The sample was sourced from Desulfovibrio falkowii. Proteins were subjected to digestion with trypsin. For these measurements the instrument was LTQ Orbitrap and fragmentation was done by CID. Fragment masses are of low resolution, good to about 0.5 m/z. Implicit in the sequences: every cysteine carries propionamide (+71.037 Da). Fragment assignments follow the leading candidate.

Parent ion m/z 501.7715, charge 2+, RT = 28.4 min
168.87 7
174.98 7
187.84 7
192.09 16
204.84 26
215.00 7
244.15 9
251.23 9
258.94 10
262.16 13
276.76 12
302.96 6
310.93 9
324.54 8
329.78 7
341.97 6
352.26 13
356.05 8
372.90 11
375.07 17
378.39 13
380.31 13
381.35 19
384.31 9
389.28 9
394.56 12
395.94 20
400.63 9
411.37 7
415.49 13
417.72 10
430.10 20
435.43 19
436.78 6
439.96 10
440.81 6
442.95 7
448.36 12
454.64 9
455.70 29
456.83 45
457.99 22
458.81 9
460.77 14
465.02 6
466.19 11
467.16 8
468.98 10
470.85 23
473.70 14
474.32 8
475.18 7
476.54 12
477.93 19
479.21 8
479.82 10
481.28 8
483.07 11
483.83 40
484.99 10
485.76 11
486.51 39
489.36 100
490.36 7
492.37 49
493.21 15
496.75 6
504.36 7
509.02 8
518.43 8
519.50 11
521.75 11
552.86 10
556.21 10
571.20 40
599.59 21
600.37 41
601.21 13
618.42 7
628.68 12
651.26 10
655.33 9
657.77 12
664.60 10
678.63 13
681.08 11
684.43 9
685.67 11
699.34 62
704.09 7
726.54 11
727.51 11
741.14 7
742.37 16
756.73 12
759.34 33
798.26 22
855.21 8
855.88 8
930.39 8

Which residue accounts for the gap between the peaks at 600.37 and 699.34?
Gap 98.97: valine (V), residue mass 99.07.

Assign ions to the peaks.
244.15	y2
486.51	y5
600.37	y6
699.34	y7
798.26	y8
759.34	b8
742.37	b8-NH3
492.37	p-H2O²⁺
601.21	y6+i

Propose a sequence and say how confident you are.
FGVVNAGNPK
Reliability: firm

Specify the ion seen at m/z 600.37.
The m/z 600.37 peak is y6, meaning the last 6 residues (NAGNPK), charge 1+.

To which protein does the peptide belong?
NADH-quinone oxidoreductase subunit B family protein (Defa_06460, A0ABQ0E5Z8), residues 46 to 55.

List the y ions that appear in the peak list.
y2, y5, y6, y7 and y8.